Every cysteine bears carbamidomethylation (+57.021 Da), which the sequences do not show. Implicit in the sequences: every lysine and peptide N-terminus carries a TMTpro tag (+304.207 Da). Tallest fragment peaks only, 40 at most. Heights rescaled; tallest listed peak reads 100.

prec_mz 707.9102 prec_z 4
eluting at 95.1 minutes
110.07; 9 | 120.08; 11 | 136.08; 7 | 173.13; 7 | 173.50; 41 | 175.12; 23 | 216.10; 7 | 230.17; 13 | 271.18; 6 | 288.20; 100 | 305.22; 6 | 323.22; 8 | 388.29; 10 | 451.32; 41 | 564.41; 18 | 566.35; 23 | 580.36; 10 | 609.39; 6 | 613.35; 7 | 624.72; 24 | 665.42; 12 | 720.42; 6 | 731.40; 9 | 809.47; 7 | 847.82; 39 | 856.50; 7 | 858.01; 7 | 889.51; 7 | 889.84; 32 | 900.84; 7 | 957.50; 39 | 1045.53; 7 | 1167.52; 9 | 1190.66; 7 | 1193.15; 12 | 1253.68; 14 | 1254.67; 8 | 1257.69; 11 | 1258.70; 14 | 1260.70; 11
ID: TKEEETLKPESQLDLR
Confidence: 90%
Modifications: only the fixed ones | Calculated mass: 2827.6113 Da | Precursor mass error: +0.1 ppm | Intensity explained: 42% | Bond coverage: 6 of 15 | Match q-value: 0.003 | Observed mass: 2827.612 Da | Stretches of unproven order: T1-E5, T6-K8, P9-E10, S11-L13
Assignments:
110.07; 9 = n/a | 120.08; 11 = n/a | 136.08; 7 = n/a | 173.13; 7 = n/a | 173.50; 41 = n/a | 175.12; 23 = y1 | 216.10; 7 = internal SQ | 230.17; 13 = n/a | 271.18; 6 = y2-NH3 | 288.20; 100 = y2 | 305.22; 6 = tag ion | 323.22; 8 = n/a | 388.29; 10 = n/a | 451.32; 41 = n/a | 564.41; 18 = n/a | 566.35; 23 = n/a | 580.36; 10 = n/a | 609.39; 6 = n/a | 613.35; 7 = b5++ | 624.72; 24 = b8+++ | 665.42; 12 = n/a | 720.42; 6 = n/a | 731.40; 9 = y6 | 809.47; 7 = b13+++ | 847.82; 39 = b14+++ | 856.50; 7 = n/a | 858.01; 7 = n/a | 889.51; 7 = n/a | 889.84; 32 = n/a | 900.84; 7 = n/a | 957.50; 39 = y8 | 1045.53; 7 = n/a | 1167.52; 9 = n/a | 1190.66; 7 = n/a | 1193.15; 12 = n/a | 1253.68; 14 = n/a | 1254.67; 8 = n/a | 1257.69; 11 = n/a | 1258.70; 14 = n/a | 1260.70; 11 = n/a

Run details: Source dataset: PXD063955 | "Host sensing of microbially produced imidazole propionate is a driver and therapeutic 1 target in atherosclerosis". The analysed material came from Mus musculus. Enzyme used for proteolysis: trypsin. Spectra were recorded on Orbitrap Fusion using HCD fragmentation.